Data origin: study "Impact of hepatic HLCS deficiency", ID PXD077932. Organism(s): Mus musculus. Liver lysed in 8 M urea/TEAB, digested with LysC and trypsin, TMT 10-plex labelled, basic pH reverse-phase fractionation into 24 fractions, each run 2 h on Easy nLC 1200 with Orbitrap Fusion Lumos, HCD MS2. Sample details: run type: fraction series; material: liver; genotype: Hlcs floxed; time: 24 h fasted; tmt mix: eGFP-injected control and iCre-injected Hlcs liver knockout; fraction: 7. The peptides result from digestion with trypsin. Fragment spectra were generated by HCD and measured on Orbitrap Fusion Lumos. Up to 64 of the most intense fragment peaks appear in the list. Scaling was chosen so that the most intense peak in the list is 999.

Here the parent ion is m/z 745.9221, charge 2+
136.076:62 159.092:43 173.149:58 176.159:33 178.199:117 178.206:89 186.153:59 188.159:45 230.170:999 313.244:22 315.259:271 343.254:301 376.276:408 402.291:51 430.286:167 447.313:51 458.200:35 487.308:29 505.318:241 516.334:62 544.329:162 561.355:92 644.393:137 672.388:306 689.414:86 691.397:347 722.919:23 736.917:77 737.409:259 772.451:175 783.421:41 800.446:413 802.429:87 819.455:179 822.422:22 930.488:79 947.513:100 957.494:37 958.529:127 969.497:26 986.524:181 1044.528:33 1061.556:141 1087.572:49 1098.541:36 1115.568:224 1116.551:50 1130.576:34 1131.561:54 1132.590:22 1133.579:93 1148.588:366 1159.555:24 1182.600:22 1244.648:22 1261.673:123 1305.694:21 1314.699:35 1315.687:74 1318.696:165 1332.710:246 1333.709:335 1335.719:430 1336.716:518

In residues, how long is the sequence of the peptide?
Length: 8 residues.

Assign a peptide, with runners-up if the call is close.
[TMT6plex]-LSNQQWEK[TMT6plex] [99%]

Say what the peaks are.
159.092  immonium W
230.170  cleaved tag
315.259  a1
343.254  b1
376.276  y1
402.291  a2
430.286  b2
458.200  int(SNQQ)
487.308  y2-H2O
505.318  y2
516.334  a3
544.329  b3
644.393  a4
672.388  b4
691.397  y3
736.917  parent-H2O^2
737.409  parent-NH3^2
772.451  a5
783.421  b5-NH3
800.446  b5
802.429  y4-NH3
819.455  y4
930.488  y5-NH3
947.513  y5
958.529  a6
969.497  b6-NH3
986.524  b6
1044.528  y6-NH3
1061.556  y6
1087.572  a7
1098.541  b7-NH3
1115.568  b7
1130.576  y7-H2O
1131.561  y7-NH3
1148.588  y7

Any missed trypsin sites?
None.

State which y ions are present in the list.
y1, y2, y3, y4, y5, y6 and y7.